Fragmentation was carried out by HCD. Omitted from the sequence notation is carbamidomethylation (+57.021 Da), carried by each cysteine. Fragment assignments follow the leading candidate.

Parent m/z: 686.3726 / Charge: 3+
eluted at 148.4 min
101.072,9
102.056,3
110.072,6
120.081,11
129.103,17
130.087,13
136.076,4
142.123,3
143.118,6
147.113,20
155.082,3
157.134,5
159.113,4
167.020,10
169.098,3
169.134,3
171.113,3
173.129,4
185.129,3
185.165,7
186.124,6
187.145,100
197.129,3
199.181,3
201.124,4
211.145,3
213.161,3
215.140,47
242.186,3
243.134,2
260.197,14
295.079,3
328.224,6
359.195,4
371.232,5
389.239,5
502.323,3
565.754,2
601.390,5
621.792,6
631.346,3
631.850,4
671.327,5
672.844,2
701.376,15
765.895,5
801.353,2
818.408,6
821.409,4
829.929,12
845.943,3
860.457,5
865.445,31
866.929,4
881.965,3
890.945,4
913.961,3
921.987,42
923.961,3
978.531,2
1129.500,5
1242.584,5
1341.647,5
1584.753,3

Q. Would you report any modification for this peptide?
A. No, nothing to report.

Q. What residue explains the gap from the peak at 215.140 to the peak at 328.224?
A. The separation is 113.084, consistent with leucine or isoleucine (L/I) at residue mass 113.084.

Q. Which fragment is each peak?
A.
147.113  y1 +K
260.197  y2 +L
389.239  y3 +E
502.323  y4 +I
601.390  y5 +V
701.376  y12^2+
765.895  y13^2+ +E
829.929  y14^2+ +Q
865.445  y15^2+ +A
921.987  y16^2+ +L
978.531  y17^2+ +L
215.140  b2 +TL
328.224  b3 +L
129.103  y1-H2O
130.087  y1-NH3
242.186  y2-H2O
371.232  y3-H2O
821.409  y14-NH3^2+
197.129  b2-H2O
890.945  b16-NH3^2+
187.145  a2
157.134  int. LA-CO
185.129  int. LA
185.165  int. VI-CO
213.161  int. VI
243.134  int. IE
101.072  immonium Q
102.056  immonium E

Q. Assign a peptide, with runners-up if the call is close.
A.
1. TLLAQEPREMTADVIELK	99%

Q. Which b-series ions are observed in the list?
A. b2 and b3.

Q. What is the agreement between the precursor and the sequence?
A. Expected m/z 686.3698; deviation +4.1 ppm.

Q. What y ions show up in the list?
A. y1, y2, y3, y4, y5, y12, y13, y14, y15, y16 and y17.

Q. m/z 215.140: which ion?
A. m/z 215.140: b2, the first 2 residues (TL), charge 1+.